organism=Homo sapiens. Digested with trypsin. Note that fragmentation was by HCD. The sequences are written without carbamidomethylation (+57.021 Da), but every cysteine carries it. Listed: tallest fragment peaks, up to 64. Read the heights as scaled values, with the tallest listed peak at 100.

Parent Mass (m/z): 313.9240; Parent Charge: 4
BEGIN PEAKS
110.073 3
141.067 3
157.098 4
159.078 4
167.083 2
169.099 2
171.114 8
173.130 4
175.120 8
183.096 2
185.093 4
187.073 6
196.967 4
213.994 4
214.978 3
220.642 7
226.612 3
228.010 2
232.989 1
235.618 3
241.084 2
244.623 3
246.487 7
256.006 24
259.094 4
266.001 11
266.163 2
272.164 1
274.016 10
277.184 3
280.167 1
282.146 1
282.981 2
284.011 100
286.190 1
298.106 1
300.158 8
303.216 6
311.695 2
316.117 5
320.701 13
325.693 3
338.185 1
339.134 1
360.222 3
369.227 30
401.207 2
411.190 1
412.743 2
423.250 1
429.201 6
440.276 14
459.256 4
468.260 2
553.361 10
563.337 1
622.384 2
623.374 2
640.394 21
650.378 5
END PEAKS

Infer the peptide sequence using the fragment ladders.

Precursor m/z = 313.9240, charge = 4+, neutral mass = 1251.667 Da.

Here is the y series, read from the C-terminus and starting from water plus a proton (19.018):
y1 175.120: +156.102 = R
y2 303.216: +128.096 = K
y3 440.276: +137.060 = H
y4 553.361: +113.085 = L/I
y5 640.394: +87.033 = S
The last y ion falls 612.28 short of MH+, which corresponds to an unassigned stretch

b series read N-terminus first; origin at a proton (1.007):
b2 171.114: +170.107 = perhaps A + V, or G + L/I (order unknown)
b3 300.158: +129.044 = E
b4 429.201: +129.043 = E

Between the cleavages of b 429.201 and y 640.394, by the precursor mass: 184.09 = perhaps P + S (order unknown)

So far the sequence reads [170.107 Da]EE[184.09 Da]SLHKR, with masses in place of the unread parts. Mass does not tell L from I, so L stands for either.

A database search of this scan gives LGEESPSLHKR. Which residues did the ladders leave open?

LG weighs 170.106, for the gap of 170.107.
SP weighs 184.085, for the gap of 184.09.
Total: 1251.657 Da calculated, 1251.667 Da from the precursor.

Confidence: very high
Ion assignments:
ion	m/z
y6^2	369.227
y5	640.394
y3	440.276
y5^2	320.701
y4	553.361
y1	175.120
b2	171.114
b3	300.158
y3^2	220.642
y6^3	246.487
internal GE	187.073
b4	429.201
y2	303.216
internal GEE	316.117
internal EE	259.094
internal GE-28	159.078
internal SP-28	157.098
internal SP	185.093
y6-18^2	360.222
immonium H	110.073
y4^2	277.184
internal EE-18	241.084
y5-18	622.384
y5-18^2	311.695
y7^2	412.743
a4	401.207
internal SP-18	167.083
internal HK	266.163
y8-18^2	468.260
internal SLH	338.185
y3-17	423.250
internal GEE-18	298.106
b4-18	411.190
y2-17	286.190
a3	272.164
internal PSLHK	563.337
b3-18	282.146